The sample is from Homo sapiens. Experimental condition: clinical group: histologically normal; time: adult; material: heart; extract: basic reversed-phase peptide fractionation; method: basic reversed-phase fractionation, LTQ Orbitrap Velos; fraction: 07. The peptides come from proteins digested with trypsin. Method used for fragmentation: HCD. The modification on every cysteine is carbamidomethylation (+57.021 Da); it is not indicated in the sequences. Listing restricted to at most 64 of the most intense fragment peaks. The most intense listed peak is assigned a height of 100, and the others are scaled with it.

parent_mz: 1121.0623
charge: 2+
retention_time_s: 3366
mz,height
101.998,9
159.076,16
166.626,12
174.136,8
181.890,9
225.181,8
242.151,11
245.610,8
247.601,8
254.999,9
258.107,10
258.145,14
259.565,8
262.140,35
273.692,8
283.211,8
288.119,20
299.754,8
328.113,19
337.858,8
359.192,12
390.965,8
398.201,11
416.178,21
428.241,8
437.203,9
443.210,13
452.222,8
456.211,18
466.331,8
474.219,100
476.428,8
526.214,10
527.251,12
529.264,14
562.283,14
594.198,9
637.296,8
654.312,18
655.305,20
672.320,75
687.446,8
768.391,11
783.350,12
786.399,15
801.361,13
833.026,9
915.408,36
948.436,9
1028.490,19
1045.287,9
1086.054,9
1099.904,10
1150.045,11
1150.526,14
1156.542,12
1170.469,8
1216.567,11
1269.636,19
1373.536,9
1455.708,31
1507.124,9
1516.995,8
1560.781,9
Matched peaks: y2+ = 262.14 | y4+ = 474.22 | y6+ = 672.32 | y7+ = 801.36 | y8+ = 915.41 | y9+ = 1028.49 | y10+ = 1156.54 | y11+ = 1269.64 | y12+ = 1455.71 | b2+ = 159.08 | b3+ = 258.15 | b4+ = 359.19 | b8+ = 786.40 | y4-H2O+ = 456.21 | y6-H2O+ = 654.31 | y7-H2O+ = 783.35 | b5-H2O+ = 398.20 | b6-H2O+ = 527.25 | b7-H2O+ = 655.31 | b8-H2O+ = 768.39 | internal QI = 242.15 | internal EQ = 258.11 | internal TGE = 288.12 | internal PN(+0.98)D = 328.11 | internal TGEQ = 416.18 | internal PTPN(+0.98)D = 526.21
Interpretation: TGVTGEQIWLQINEPTPN(+0.98)DK (prob. 99%)
Modified residues: deamidation on N18; Formula: C98H153N25O35; Theoretical neutral mass: 2240.0961 Da; Mass error: +6.2 ppm; Observed mass: 2240.110 Da; Order taken from the database: T1-G2, G5-I8, P15-T16, P17-N18, D19-K20